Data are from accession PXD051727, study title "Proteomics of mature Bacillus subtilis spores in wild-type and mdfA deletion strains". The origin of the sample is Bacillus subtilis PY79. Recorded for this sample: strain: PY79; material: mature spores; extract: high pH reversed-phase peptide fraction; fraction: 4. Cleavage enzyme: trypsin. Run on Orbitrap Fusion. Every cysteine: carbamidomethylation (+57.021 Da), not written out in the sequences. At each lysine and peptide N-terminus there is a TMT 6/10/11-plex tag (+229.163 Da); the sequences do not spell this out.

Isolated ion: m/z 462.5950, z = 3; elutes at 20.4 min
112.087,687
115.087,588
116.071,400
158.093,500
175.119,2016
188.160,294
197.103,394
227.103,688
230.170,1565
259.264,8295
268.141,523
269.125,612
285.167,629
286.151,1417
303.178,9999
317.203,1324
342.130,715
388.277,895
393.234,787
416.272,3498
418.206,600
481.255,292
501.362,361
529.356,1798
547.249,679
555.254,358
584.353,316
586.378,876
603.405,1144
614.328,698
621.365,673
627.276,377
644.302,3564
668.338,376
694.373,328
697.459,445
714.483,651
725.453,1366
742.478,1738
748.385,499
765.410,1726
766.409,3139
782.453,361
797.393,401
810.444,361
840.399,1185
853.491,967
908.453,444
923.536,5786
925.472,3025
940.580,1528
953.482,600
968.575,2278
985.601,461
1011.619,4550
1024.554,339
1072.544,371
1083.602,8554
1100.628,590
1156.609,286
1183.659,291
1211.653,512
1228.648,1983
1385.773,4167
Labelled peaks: 175.119 -> y1; 303.178 -> y2; 418.206 -> y3; 547.249 -> y4; 644.302 -> y5; 317.203 -> b1; 416.272 -> b2; 529.356 -> b3; 586.378 -> b4; 742.478 -> b5; 968.575 -> b7; 1083.602 -> b8; 1211.653 -> b9; 158.093 -> y1-NH3; 285.167 -> y2-H2O; 286.151 -> y2-NH3; 627.276 -> y5-NH3; 840.399 -> y7-NH3; 953.482 -> y8-NH3; 725.453 -> b5-NH3; 388.277 -> a2; 501.362 -> a3; 714.483 -> a5; 940.580 -> a7; 1183.659 -> a9; 1385.773 -> p; 227.103 -> internal PE; 342.130 -> internal PED; 112.087 -> immonium R-NH3; 230.170 -> whole tag
Leading candidate: SVIGRPEDQR, very strong, 99%
PTMs: only the fixed ones; Protein: Large ribosomal subunit protein uL30 (rpmD, P19947); Taxon: Bacillus subtilis; Measured neutral mass: 1384.763 Da